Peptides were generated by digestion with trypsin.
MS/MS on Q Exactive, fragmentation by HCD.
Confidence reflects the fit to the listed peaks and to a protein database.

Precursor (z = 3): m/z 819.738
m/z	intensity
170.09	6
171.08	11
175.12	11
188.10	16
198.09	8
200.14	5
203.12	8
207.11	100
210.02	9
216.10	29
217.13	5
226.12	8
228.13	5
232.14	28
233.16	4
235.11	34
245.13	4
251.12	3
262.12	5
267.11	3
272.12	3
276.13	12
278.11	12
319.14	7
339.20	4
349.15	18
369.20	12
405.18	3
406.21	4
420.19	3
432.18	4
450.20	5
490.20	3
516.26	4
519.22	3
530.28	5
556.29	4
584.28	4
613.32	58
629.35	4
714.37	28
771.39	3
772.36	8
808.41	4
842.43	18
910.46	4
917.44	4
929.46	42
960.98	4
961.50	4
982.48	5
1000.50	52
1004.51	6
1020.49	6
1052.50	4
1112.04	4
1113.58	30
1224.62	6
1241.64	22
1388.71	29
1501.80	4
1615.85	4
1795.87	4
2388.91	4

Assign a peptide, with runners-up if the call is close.
AYNTSTGFNIFQLASQTPFHGR, 99%

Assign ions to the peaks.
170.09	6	unassigned
171.08	11	unassigned
175.12	11	y1
188.10	16	int. NT-CO
198.09	8	int. NT-H2O
200.14	5	int. NI-CO
203.12	8	unassigned
207.11	100	a2
210.02	9	unassigned
216.10	29	int. NT
217.13	5	int. PF-CO
226.12	8	unassigned
228.13	5	int. NI
232.14	28	y2
233.16	4	unassigned
235.11	34	b2
245.13	4	int. PF
251.12	3	unassigned
262.12	5	int. FN
267.11	3	unassigned
272.12	3	unassigned
276.13	12	int. FQ
278.11	12	int. YN
319.14	7	int. GFN
339.20	4	unassigned
349.15	18	b3
369.20	12	y3
405.18	3	unassigned
406.21	4	unassigned
420.19	3	int. TGFN
432.18	4	b4-H2O
450.20	5	b4
490.20	3	unassigned
516.26	4	unassigned
519.22	3	b5-H2O
530.28	5	unassigned
556.29	4	unassigned
584.28	4	unassigned
613.32	58	y5
629.35	4	unassigned
714.37	28	y6
771.39	3	unassigned
772.36	8	unassigned
808.41	4	unassigned
842.43	18	y7
910.46	4	y16^2
917.44	4	unassigned
929.46	42	y8
960.98	4	unassigned
961.50	4	unassigned
982.48	5	y9-H2O
1000.50	52	y9
1004.51	6	y18^2
1020.49	6	unassigned
1052.50	4	unassigned
1112.04	4	y20^2
1113.58	30	y10
1224.62	6	y11-NH3
1241.64	22	y11
1388.71	29	y12
1501.80	4	y13
1615.85	4	unassigned
1795.87	4	unassigned
2388.91	4	unassigned

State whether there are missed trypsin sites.
Zero.